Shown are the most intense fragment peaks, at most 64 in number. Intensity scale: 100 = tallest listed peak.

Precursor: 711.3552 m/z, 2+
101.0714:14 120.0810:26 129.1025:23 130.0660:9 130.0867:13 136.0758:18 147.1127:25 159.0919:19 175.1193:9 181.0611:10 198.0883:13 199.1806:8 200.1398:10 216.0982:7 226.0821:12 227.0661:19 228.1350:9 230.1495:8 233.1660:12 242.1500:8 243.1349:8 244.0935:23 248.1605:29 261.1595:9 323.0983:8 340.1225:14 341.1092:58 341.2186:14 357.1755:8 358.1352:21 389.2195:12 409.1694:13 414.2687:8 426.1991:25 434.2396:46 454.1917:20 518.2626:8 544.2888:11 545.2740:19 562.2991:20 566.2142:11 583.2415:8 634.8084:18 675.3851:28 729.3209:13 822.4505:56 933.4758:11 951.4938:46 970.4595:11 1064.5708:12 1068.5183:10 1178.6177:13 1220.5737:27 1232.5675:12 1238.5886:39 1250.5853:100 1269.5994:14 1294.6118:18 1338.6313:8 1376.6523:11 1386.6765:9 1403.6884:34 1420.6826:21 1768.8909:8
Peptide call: QDNLEFLQWTK [firm]
Molecular formula: C65H96N16O20
Error: -2.0 ppm
Bond coverage: 9 of 10
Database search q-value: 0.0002
Observed mass: 1420.696 Da
Specificity: one end was not made by the enzyme
Order taken from the database: Q1-D2
Ion assignments: 101.0714 = a1, 120.0810 = imm(F), 129.1025 = y1-H2O, 130.0867 = y1-NH3, 147.1127 = y1, 159.0919 = imm(W), 200.1398 = int NL-CO, 216.0982 = a2, 226.0821 = b2-H2O, 227.0661 = b2-NH3, 228.1350 = int NL, 230.1495 = y2-H2O, 233.1660 = int FL-CO, 242.1500 = int LQ, 243.1349 = int LE, 244.0935 = b2, 248.1605 = y2, 261.1595 = int FL, 340.1225 = b3-H2O, 341.1092 = b3-NH3, 357.1755 = int NLE, 358.1352 = b3, 389.2195 = int FLQ, 434.2396 = y3, 454.1917 = b4-NH3, 518.2626 = int EFLQ, 544.2888 = y4-H2O, 545.2740 = y4-NH3, 562.2991 = y4, 583.2415 = b5-NH3, 675.3851 = y5, 729.3209 = b6-H2O, 822.4505 = y6, 933.4758 = y7-H2O, 951.4938 = y7, 970.4595 = b8-H2O, 1064.5708 = y8, 1178.6177 = y9

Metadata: The origin of the sample is Verticillium dahliae JR2. Experimental condition: strain: JR2; material: mycelium; medium: simulated xylem medium; time: 2 days; extract: GFP pull-down eluate. The proteins had been digested by trypsin. MS used: Q Exactive HF. The peak lists were processed by MaxQuant, which moves fragments of known charge to their 1+ m/z.